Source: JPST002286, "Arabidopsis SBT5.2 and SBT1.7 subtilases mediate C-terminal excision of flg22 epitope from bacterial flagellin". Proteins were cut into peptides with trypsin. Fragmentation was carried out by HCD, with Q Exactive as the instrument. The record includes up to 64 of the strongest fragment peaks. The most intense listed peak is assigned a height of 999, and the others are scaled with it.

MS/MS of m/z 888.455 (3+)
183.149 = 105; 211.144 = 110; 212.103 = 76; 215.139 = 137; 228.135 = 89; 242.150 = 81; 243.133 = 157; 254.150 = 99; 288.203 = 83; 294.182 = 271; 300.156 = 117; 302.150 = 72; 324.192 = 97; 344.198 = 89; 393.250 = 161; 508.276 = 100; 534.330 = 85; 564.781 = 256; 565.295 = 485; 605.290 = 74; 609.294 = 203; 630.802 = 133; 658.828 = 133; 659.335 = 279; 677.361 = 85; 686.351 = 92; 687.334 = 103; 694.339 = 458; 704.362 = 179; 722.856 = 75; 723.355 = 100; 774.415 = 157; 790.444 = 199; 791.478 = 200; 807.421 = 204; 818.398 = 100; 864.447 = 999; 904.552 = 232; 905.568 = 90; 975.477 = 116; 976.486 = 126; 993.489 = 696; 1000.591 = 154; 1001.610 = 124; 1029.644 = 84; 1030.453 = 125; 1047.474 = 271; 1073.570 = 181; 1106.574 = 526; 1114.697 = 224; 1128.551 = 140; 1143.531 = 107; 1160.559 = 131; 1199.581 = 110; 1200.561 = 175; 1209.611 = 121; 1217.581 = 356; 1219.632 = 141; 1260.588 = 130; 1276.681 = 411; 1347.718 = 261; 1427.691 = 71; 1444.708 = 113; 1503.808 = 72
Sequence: ITFENVNGDGIGVAGLLEGIEGDVFK
Estimated confidence: 99%
Monoisotopic mass: 2662.3490 Da | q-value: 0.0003
Matched peaks:
b2	215.139
internal GIG	228.135
internal AGL	242.150
internal LE	243.133
y2	294.182
internal LEG	300.156
b3-H2O	344.198
y3	393.250
y4	508.276
y5	565.295
b5	605.290
b6-H2O	686.351
b6-NH3	687.334
y6	694.339
b6	704.362
y7	807.421
b7	818.398
y8	864.447
y9-H2O	975.477
y9-H2O 13C	976.486
y9	993.489
b10-NH3	1030.453
b10	1047.474
y10	1106.574
b11-NH3	1143.531
b11	1160.559
b12-NH3	1200.561
b12	1217.581
y12	1276.681
y13	1347.718
b15-NH3	1427.691
b15	1444.708
y15	1503.808